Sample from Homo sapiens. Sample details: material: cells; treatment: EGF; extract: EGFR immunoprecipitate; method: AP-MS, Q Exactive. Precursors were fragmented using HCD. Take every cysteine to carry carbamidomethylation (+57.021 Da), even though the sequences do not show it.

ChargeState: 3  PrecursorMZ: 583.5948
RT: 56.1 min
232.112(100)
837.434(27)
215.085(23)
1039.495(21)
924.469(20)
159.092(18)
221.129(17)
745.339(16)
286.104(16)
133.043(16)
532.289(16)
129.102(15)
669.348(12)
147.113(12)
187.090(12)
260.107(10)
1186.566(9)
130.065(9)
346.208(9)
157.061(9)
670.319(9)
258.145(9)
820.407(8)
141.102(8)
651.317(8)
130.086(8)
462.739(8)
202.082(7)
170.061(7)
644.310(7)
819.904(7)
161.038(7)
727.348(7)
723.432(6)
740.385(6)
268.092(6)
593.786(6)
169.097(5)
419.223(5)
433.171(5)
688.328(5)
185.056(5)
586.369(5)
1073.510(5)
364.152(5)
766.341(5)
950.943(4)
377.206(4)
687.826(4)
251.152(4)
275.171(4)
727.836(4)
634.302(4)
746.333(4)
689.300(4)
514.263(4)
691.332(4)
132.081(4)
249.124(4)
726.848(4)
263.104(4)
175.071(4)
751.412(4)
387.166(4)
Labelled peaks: 147.113 is y1; 275.171 is y2; 346.208 is y3; 532.289 is y4; 669.348 is y5; 740.385 is y6; 837.434 is y7; 419.223 is y7^2+; 924.469 is y8; 462.739 is y8^2+; 1039.495 is y9; 1186.566 is y10; 593.786 is y10^2+; 644.310 is y11^2+; 687.826 is y12^2+; 745.339 is y13^2+; 260.107 is b2; 129.102 is y1-18; 130.086 is y1-17; 258.145 is y2-17; 820.407 is y7-17; 133.043 is a1; 232.112 is a2; 141.102 is PA-28 internal; 169.097 is PA internal; 221.129 is TF-28 internal; 249.124 is TF internal; 263.104 is FD internal; 364.152 is TFD internal; 691.332 is PAHWAQ internal; 159.092 is imm. W; 688.328 is y12^2+ isotope
ID: CVN(+0.98)STFDSPAHWAQK (0.99)
Mods: deamidation on N3; Monoisotopic mass: 1747.7624 Da; Precursor error: +0.1 ppm; From protein: Epidermal growth factor receptor (EGFR, P00533); Protein positions: 1146-1160; Measured neutral mass: 1747.763 Da; Order not fixed by the main ion series: C1-V2